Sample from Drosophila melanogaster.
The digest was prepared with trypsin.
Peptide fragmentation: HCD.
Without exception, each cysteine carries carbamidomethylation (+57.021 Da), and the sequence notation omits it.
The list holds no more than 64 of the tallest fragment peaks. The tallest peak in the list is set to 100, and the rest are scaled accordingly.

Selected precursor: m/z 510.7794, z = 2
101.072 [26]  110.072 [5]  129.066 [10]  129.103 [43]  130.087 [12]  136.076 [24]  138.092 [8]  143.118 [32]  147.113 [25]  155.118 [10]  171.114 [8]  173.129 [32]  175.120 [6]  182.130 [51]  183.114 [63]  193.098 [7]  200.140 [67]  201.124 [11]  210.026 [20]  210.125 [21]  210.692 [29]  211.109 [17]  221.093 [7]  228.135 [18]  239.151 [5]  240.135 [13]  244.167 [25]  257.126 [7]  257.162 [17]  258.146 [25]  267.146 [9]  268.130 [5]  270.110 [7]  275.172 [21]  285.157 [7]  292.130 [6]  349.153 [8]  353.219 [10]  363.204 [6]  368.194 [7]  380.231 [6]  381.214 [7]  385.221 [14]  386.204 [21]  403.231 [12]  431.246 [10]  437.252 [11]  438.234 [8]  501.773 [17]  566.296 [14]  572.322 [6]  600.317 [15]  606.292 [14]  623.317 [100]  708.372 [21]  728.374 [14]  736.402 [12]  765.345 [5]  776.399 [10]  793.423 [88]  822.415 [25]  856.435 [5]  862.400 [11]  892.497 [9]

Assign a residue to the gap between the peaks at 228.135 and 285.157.
Between the peaks lies a gap of 57.022, matching glycine (G), for which the residue mass is 57.021.

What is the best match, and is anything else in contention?
QVGLGYQQK, probability 99%

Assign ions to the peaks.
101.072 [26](a1)  110.072 [5](?)  129.066 [10](?)  129.103 [43](y1-H2O)  130.087 [12](y1-NH3)  136.076 [24](immonium Y)  138.092 [8](?)  143.118 [32](internal GL-CO)  147.113 [25](y1)  155.118 [10](?)  171.114 [8](internal GL)  173.129 [32](?)  175.120 [6](?)  182.130 [51](?)  183.114 [63](?)  193.098 [7](internal GY-CO)  200.140 [67](a2)  201.124 [11](?)  210.026 [20](?)  210.125 [21](b2-H2O)  210.692 [29](?)  211.109 [17](b2-NH3)  221.093 [7](internal GY)  228.135 [18](b2)  239.151 [5](?)  240.135 [13](?)  244.167 [25](?)  257.126 [7](internal QQ)  257.162 [17](a3)  258.146 [25](y2-NH3)  267.146 [9](b3-H2O)  268.130 [5](b3-NH3)  270.110 [7](?)  275.172 [21](y2)  285.157 [7](b3)  292.130 [6](internal YQ)  349.153 [8](internal GYQ)  353.219 [10](?)  363.204 [6](?)  368.194 [7](?)  380.231 [6](b4-H2O)  381.214 [7](b4-NH3)  385.221 [14](y3-H2O)  386.204 [21](y3-NH3)  403.231 [12](y3)  431.246 [10](?)  437.252 [11](b5-H2O)  438.234 [8](b5-NH3)  501.773 [17](precursor-H2O^2)  566.296 [14](y4)  572.322 [6](?)  600.317 [15](b6-H2O)  606.292 [14](y5-NH3)  623.317 [100](y5)  708.372 [21](?)  728.374 [14](b7-H2O)  736.402 [12](y6)  765.345 [5](?)  776.399 [10](y7-NH3)  793.423 [88](y7)  822.415 [25](?)  856.435 [5](b8-H2O)  862.400 [11](?)  892.497 [9](y8)